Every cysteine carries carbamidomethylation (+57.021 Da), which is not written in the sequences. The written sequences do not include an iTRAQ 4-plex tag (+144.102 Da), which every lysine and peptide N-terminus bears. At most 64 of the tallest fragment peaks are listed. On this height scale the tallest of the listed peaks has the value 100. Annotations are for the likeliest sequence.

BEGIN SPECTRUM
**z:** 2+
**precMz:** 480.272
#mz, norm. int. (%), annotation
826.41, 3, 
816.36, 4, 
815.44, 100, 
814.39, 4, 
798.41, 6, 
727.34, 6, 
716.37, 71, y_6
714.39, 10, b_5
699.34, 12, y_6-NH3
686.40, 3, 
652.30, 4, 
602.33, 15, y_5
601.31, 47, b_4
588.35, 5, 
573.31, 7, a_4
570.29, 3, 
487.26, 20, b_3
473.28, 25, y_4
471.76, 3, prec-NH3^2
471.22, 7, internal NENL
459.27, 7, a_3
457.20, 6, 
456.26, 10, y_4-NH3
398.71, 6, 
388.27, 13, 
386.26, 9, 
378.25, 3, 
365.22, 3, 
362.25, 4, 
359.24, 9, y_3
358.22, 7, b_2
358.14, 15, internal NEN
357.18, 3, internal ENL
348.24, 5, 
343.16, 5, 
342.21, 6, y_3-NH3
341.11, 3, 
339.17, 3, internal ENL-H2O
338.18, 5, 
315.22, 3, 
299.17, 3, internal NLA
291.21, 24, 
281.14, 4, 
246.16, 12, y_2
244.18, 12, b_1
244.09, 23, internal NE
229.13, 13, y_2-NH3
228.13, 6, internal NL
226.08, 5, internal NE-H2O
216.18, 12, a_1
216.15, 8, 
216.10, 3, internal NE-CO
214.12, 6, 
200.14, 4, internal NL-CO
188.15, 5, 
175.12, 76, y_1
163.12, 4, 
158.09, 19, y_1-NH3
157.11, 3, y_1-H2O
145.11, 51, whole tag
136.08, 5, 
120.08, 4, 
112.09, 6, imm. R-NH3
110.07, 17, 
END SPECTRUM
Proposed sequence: VNENLAR
Estimated confidence: 0.99
Not ruled out: none close
Modifications: only the fixed ones; Chemical formula: C37[13C]3H70N13[15N]O13; Calculated mass: 958.5318 Da; Share of listed intensity explained: 65%; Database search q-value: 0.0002; Protein: Microtubule nucleation factor SSNA1 (Ssna1, Q9JJ94); Location: 57-63

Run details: The biological material was derived from Mus musculus. Experimental condition: material: sperm; itraq mix: Cmtm4 knockout and wild type. Protease used: trypsin. Instrument = Q Exactive.